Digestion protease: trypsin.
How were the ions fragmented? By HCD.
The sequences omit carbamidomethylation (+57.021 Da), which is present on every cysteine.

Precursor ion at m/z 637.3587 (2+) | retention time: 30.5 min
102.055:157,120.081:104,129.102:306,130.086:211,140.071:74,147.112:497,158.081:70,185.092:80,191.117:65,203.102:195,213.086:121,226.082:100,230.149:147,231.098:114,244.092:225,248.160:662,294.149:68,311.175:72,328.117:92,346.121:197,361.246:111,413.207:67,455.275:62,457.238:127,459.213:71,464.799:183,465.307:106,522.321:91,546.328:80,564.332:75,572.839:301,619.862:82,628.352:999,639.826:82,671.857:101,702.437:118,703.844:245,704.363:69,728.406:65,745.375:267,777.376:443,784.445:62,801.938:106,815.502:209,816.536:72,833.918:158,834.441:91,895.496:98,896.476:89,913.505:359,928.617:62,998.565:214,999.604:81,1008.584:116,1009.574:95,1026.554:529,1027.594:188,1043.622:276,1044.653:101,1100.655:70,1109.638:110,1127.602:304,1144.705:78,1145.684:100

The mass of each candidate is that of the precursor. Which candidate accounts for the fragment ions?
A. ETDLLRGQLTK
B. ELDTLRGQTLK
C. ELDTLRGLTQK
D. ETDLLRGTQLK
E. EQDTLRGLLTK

Answer: A, ETDLLRGQLTK.

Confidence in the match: confident
Matched peaks:
* 102.055 = a1
* 129.102 = y1-H2O
* 130.086 = y1-NH3
* 147.112 = y1
* 203.102 = a2
* 213.086 = b2-H2O
* 230.149 = y2-H2O
* 231.098 = b2
* 248.160 = y2
* 328.117 = b3-H2O
* 346.121 = b3
* 361.246 = y3
* 455.275 = int LRGQ
* 457.238 = b8 2+
* 459.213 = b4
* 464.799 = y8 2+
* 522.321 = y9 2+
* 546.328 = y5
* 564.332 = y10-NH3 2+
* 572.839 = y10 2+
* 628.352 = prec-H2O 2+
* 702.437 = y6
* 728.406 = b6
* 815.502 = y7
* 998.565 = a9
* 1026.554 = b9
* 1043.622 = y9
* 1127.602 = b10